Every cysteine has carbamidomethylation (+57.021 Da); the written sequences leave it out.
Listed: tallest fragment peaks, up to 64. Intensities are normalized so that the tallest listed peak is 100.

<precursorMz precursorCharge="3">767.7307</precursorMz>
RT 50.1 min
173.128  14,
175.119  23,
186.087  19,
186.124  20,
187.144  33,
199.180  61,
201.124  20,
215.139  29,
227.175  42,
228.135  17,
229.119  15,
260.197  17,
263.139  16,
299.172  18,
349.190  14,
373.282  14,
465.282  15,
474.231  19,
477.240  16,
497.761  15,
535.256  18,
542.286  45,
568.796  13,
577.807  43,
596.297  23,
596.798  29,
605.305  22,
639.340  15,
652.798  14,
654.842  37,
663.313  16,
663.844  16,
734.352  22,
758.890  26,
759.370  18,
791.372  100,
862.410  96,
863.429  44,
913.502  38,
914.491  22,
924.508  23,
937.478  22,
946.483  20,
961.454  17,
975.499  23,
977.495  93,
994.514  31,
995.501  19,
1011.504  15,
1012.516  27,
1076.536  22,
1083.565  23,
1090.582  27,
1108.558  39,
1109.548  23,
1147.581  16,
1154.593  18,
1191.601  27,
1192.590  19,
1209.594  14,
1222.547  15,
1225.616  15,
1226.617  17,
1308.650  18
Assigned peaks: 791.37 [y_8], 862.41 [y_9], 542.29 [b_10^2+], 577.81 [b_11^2+], 654.84 [b_13-H2O^2+], 187.14 [int(TL-CO)], 994.51 [b_9-H2O], 215.14 [int(TL)], 1012.52 [b_9], 975.50 [y_10], 1083.57 [b_10], 734.35 [y_7], 1076.54 [y_11], 995.50 [b_9-NH3], 186.09 [b_2], 535.26 [y_5], 1154.59 [b_11], 299.17 [b_3], 663.31 [y_6], 663.84 [b_13^2+], 1147.58 [y_12], 497.76 [b_9-H2O^2+], 349.19 [y_3], 568.80 [b_11-H2O^2+]
Best match: NAILRDPTMAAATLAGAQADAMK
Match confidence: 99%
Could also be: none found
PTMs: none
Molecular formula: C96H165N29O32S2
Theoretical neutral mass: 2300.1617 Da
Error: +3.7 ppm
Intensity explained: 42%
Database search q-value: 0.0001
Neutral mass: 2300.170 Da
Residues whose order the peaks leave open: N1-A2, L4-M9, A19-D20, A21-K23
Another precursor seems to contribute: IITHPNFNGNTLDNDIM(+15.99)LIK/3 at m/z 767.07, with 227.18 [b_2], 260.20 [y_2], 373.28 [y_3], 465.28 [b_4], 977.50 [y_8], 1090.58 [y_9], 1108.56 [b_10]

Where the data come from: The protein sample was treated with trypsin for digestion.